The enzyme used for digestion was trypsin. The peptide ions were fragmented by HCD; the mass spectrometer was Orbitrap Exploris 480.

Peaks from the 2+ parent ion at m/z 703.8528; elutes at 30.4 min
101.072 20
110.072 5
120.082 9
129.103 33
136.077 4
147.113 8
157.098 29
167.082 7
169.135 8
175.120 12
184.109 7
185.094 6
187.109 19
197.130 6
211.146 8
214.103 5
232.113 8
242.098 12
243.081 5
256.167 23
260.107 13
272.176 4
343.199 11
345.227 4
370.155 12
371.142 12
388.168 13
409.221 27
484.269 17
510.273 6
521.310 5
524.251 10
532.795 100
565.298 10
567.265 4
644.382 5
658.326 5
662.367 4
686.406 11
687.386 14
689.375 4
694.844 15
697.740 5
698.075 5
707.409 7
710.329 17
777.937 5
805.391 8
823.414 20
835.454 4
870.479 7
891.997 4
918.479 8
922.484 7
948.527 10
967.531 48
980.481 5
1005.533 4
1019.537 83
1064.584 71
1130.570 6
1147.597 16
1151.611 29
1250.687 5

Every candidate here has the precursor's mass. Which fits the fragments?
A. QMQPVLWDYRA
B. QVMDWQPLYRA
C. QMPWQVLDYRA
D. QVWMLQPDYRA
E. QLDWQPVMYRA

A - QMQPVLWDYRA. b and y ions that find a matching peak: 10 for A, 1 for B, 4 for C, 3 for D and 1 for E.

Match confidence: 0.99
Peak annotations: y3 at 409.221, y4 at 524.251, y5 at 710.329, y6 at 823.414, y7 at 922.484, y8 at 1019.537, y8 2+ at 510.273, y9 at 1147.597, b2 at 260.107, b3 at 388.168, y9-NH3 at 1130.570, y9-H2O 2+ at 565.298, b2-H2O at 242.098, b2-NH3 at 243.081, b3-H2O at 370.155, b3-NH3 at 371.142, b5-NH3 at 567.265, b8-H2O at 980.481, a1 at 101.072, a2 at 232.113, parent-H2O 2+ at 694.844, immonium Y at 136.077
Probably mixed in: GVVSPPYSVNFLK, charge 2, m/z 703.89; its peaks: y1 at 147.113, b2 at 157.098, b3 at 256.167, b4 at 343.199, y4 at 521.310, y6 at 707.409, y7 at 870.479, y8 at 967.531, y9 at 1064.584, y10 at 1151.611, y11 at 1250.687